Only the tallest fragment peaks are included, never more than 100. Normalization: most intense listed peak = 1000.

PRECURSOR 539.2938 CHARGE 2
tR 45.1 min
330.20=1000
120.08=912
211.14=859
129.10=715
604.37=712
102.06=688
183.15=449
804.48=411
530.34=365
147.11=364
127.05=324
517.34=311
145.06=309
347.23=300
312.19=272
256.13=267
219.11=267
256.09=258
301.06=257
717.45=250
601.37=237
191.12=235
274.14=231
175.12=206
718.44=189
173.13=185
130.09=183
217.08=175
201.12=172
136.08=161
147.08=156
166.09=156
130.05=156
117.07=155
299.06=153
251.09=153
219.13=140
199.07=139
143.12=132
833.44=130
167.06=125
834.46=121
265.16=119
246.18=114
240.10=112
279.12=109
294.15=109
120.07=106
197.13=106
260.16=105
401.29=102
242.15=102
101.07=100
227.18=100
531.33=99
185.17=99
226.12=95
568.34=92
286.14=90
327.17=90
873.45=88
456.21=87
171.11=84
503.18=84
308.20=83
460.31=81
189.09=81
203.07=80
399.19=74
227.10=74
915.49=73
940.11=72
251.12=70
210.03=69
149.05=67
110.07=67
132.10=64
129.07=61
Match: GSESLSGITVK
Estimated confidence: 99%
Formula: C45H80N12O18; Calculated mass: 1076.5714 Da; Error: +1.6 ppm; Matched intensity: 39%; Backbone bonds with an ion: 9 of 10; Neutral mass: 1076.573 Da
Assignments: 147.11 y(1), 246.18 y(2), 347.23 y(3), 460.31 y(4), 517.34 y(5), 604.37 y(6), 717.45 y(7), 804.48 y(8), 145.06 b(2), 129.10 y(1)-H2O, 130.09 y(1)-NH3, 330.20 y(3)-NH3, 127.05 b(2)-H2O, 256.09 b(3)-H2O, 456.21 b(5)-H2O, 117.07 a(2), 102.06 imm E

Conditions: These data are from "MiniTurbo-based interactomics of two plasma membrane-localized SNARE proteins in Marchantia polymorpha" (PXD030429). Sample source (organism): Marchantia polymorpha. The digest was prepared with trypsin. Mass spectrometer Q Exactive, fragmentation HCD.